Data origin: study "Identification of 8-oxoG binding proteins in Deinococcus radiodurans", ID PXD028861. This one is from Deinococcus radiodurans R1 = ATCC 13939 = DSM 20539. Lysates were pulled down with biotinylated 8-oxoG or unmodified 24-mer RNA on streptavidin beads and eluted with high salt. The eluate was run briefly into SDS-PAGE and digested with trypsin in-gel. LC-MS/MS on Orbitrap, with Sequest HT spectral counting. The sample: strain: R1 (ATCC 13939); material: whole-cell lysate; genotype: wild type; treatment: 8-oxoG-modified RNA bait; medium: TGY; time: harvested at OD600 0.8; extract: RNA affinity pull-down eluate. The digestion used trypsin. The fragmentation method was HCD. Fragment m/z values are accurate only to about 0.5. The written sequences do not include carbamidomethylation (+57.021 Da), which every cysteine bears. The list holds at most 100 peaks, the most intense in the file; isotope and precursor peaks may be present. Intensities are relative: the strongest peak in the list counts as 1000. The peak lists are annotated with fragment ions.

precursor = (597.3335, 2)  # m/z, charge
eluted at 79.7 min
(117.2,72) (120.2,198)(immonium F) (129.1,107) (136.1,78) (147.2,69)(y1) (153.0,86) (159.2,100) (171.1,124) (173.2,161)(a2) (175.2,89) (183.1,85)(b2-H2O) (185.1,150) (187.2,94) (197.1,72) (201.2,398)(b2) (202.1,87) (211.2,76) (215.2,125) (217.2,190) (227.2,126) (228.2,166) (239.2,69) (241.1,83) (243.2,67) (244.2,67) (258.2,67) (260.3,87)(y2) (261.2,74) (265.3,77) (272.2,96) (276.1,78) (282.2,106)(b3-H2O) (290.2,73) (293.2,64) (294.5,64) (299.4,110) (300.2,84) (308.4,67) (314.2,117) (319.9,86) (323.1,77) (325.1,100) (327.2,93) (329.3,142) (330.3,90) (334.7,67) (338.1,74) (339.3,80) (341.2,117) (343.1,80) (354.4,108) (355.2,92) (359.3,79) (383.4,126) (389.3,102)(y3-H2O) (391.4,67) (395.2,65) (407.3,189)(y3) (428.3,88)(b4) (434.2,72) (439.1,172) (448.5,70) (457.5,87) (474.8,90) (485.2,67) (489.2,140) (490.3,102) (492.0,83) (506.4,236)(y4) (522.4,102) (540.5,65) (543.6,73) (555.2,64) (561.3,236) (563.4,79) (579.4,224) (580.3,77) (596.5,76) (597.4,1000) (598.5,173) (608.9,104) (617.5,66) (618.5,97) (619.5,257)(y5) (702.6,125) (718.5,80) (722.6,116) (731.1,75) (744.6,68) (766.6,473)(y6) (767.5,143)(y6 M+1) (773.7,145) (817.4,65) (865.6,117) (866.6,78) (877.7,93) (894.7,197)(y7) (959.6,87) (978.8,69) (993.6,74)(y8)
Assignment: EAVQFLVM[+15.9949]IK, probability 0.99
Molecular formula: C55H92N12O15S
Explained intensity: 24%
Bonds covered: 8 of 9
Protein: Dihydrolipoyllysine-residue succinyltransferase component of 2-oxoglutarate dehydrogenase complex (DR_0083, Q9RY67)
Protein's organism: Deinococcus radiodurans
Neutral mass: 1192.652 Da